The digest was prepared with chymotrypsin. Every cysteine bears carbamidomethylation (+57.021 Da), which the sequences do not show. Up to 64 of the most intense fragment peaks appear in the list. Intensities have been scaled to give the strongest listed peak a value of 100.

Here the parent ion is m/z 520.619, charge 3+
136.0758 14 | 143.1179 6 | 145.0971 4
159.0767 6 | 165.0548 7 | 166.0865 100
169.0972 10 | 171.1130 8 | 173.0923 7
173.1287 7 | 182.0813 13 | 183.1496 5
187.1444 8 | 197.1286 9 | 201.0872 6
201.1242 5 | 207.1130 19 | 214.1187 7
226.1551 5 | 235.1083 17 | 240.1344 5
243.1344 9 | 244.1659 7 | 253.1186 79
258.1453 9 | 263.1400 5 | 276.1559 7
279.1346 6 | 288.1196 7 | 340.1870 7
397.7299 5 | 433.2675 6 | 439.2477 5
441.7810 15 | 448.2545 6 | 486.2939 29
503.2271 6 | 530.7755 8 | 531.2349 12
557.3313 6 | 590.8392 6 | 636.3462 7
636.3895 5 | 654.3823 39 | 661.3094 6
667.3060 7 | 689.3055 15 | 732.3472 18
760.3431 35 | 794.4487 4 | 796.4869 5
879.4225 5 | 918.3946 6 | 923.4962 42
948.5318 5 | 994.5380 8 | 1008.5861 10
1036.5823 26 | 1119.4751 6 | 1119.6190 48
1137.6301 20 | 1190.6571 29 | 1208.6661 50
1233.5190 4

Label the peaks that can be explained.
166.0865 (y1); 253.1186 (y2); 636.3895 (b5); 794.4487 (b7); 397.7299 (b7^2); 923.4962 (b8); 1036.5823 (b9); 1137.6301 (b10); 1208.6661 (b11); 235.1083 (y2-18); 1119.6190 (b10-18); 1190.6571 (b11-18); 1008.5861 (a9); 143.1179 (int AV-28); 145.0971 (int TA-28); 159.0767 (int SA); 171.1130 (int AV); 173.0923 (int TA); 201.0872 (int AE); 240.1344 (int AVS-18); 243.1344 (int IE); 258.1453 (int AVS); 288.1196 (int SAE)

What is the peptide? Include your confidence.
KKIEHSAEITAVSF [very high]